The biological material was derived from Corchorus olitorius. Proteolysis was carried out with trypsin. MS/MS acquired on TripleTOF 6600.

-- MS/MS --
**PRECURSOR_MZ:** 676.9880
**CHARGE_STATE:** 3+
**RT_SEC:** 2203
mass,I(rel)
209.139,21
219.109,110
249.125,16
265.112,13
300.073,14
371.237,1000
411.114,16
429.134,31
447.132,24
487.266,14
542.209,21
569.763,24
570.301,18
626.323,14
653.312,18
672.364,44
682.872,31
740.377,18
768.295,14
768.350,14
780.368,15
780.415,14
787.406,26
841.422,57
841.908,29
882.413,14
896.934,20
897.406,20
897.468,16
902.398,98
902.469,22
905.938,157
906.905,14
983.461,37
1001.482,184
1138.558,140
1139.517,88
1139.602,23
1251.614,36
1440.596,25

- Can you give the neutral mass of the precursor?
  2027.942 Da, found by subtracting 1.00728 from the m/z and multiplying the difference by 3.

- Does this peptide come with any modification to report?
  Negative.

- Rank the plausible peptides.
  AFEDSDIIHVDDSVDPVR, 0.99

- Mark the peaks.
  219.109: b2; 371.237: y3; 447.132: internal EDSD; 569.763: y10 2+; 626.323: y11 2+; 653.312: y17 3+; 672.364: y6; 682.872: y12 2+; 740.377: y13 2+; 787.406: y7; 841.422: y15 2+; 896.934: y16-H2O 2+; 897.406: y16-NH3 2+; 902.398: y8; 905.938: y16 2+; 983.461: y9-H2O; 1001.482: y9; 1138.558: y10; 1251.614: y11